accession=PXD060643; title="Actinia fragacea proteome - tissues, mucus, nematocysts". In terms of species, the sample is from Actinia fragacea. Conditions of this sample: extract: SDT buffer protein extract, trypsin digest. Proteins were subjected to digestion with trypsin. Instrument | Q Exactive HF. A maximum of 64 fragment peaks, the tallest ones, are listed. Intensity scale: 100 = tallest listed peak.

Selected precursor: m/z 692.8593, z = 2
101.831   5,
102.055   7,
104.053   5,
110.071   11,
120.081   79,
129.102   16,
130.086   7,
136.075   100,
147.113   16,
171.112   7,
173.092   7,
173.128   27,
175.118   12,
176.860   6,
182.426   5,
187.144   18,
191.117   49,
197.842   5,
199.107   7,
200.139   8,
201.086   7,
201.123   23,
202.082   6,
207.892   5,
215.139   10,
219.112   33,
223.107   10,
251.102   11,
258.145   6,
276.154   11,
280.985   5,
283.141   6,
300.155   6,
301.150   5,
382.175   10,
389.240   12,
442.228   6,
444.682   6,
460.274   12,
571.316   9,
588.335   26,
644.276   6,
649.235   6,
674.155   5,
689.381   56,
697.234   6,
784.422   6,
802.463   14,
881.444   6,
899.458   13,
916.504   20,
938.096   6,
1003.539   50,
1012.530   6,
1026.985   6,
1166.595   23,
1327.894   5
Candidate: AFYSNLTGAALEK
Reliability: 99%
Modified residues: none; Cleavages seen: 10 of 12; Protein: Calmodulin-like (LOC116300054, A0A6P8IDX1); Protein positions: 112-124; Precursor neutral mass: 1383.704 Da; Stretches of unproven order: A1-F2, G8-A9
Peak labels:
101.831   5 ?,
102.055   7 immonium E,
104.053   5 ?,
110.071   11 ?,
120.081   79 immonium F,
129.102   16 y1-H2O,
130.086   7 y1-NH3,
136.075   100 immonium Y,
147.113   16 y1,
171.112   7 ?,
173.092   7 ?,
173.128   27 ?,
175.118   12 ?,
176.860   6 ?,
182.426   5 ?,
187.144   18 int. LT-CO,
191.117   49 a2,
197.842   5 ?,
199.107   7 ?,
200.139   8 ?,
201.086   7 ?,
201.123   23 ?,
202.082   6 int. SN,
207.892   5 ?,
215.139   10 int. LT,
219.112   33 b2,
223.107   10 int. YS-CO,
251.102   11 int. YS,
258.145   6 y2-H2O,
276.154   11 y2,
280.985   5 ?,
283.141   6 ?,
300.155   6 ?,
301.150   5 int. TGAA,
382.175   10 b3,
389.240   12 y3,
442.228   6 ?,
444.682   6 ?,
460.274   12 y4,
571.316   9 ?,
588.335   26 y6,
644.276   6 ?,
649.235   6 ?,
674.155   5 ?,
689.381   56 y7,
697.234   6 ?,
784.422   6 ?,
802.463   14 y8,
881.444   6 ?,
899.458   13 ?,
916.504   20 y9,
938.096   6 ?,
1003.539   50 y10,
1012.530   6 ?,
1026.985   6 ?,
1166.595   23 y11,
1327.894   5 ?